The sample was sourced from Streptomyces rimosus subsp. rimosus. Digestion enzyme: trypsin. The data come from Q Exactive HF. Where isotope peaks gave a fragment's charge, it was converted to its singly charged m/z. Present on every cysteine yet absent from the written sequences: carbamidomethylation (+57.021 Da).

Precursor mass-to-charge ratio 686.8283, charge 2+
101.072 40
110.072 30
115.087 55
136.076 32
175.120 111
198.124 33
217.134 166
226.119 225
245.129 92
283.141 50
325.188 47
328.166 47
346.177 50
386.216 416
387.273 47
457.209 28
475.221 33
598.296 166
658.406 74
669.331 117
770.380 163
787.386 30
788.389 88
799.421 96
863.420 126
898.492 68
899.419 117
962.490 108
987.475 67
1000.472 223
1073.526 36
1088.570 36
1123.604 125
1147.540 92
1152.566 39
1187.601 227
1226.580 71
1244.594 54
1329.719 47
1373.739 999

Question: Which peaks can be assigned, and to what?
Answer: a2 at 101.072, y1 at 175.120, a3 at 198.124, b3 at 226.119, int(PFT-H2O) at 328.166, int(PFT) at 346.177, y3 at 386.216, int(PFTE) at 475.221, y5 at 598.296, y6 at 669.331, y7 at 770.380, y8 at 899.419, y9 at 1000.472, y10 at 1147.540, y11-H2O at 1226.580, y11 at 1244.594

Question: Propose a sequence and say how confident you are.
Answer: GAPFTETAPDPNR (near certain, 99%)

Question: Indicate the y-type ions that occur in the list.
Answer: y1, y3, y5, y6, y7, y8, y9, y10 and y11.

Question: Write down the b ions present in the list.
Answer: b3.

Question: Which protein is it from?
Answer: Homogentisate 1,2-dioxygenase (hmgA, A0ABY3ZBT3), residues 93 to 105.